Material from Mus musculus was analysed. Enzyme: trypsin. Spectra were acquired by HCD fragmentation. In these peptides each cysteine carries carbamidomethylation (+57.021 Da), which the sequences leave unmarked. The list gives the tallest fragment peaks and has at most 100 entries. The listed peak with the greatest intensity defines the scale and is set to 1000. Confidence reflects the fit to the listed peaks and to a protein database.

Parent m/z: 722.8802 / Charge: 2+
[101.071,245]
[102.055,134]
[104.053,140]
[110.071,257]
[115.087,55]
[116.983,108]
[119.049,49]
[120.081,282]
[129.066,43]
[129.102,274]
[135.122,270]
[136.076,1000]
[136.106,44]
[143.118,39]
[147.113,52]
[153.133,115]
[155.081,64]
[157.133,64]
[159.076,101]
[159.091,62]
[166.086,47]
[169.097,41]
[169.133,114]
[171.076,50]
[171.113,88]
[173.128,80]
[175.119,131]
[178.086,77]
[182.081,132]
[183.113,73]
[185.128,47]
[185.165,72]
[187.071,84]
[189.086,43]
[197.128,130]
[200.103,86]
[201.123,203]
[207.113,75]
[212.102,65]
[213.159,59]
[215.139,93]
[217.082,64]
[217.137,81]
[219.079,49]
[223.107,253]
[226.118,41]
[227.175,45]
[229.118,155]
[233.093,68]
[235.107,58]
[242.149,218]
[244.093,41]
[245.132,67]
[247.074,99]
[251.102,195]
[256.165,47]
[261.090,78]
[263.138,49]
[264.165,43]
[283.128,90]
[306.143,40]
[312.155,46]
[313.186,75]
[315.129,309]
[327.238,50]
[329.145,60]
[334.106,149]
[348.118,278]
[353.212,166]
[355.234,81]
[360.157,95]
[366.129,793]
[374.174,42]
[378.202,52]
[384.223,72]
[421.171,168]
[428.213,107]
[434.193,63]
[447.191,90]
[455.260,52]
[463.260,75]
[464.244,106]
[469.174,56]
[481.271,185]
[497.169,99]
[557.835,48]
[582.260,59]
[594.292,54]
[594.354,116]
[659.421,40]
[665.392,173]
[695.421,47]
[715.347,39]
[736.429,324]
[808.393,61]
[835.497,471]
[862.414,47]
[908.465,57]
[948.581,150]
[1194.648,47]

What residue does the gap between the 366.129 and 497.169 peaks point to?
The step is 131.040; methionine (M) has residue mass 131.040 and matches it.

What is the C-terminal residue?
K = lysine.

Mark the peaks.
Imm-Q 101.071; Imm-E 102.055; Imm-M 104.053; y1-H2O+ 135.122; Imm-Y 136.076; y1-NH3+ 136.106; internal-VA-CO 143.118; y1+ 153.133; internal-AI-CO 157.133; internal-VA 171.113; internal-AI 185.128; internal-IV-CO 185.165; internal-QA 200.103; internal-IV 213.159; internal-MI-CO 217.137; internal-DM-CO 219.079; a2+ 223.107; b2-H2O+ 233.093; internal-IQ 242.149; internal-MI 245.132; internal-DM 247.074; b2+ 251.102; internal-AAI 256.165; y2-H2O+ 264.165; internal-AIQ 313.186; internal-QAE 329.145; internal-SDM 334.106; b3-H2O+ 348.118; y3+ 353.212; internal-IVAA 355.234; internal-DMI 360.157; b3+ 366.129; internal-AAIQ 384.223; internal-SDMI 447.191; y4-H2O+ 463.260; y4-NH3+ 464.244; a4+ 469.174; y4+ 481.271; b4+ 497.169; y5+ 594.354; y6+ 665.392; y7+ 736.429; y8+ 835.497; y9+ 948.581; y11+ 1194.648

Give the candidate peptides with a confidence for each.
{"YSDMIVAAIQAEK[Label:13C(6)]": "fairly confident"}

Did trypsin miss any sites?
No, none.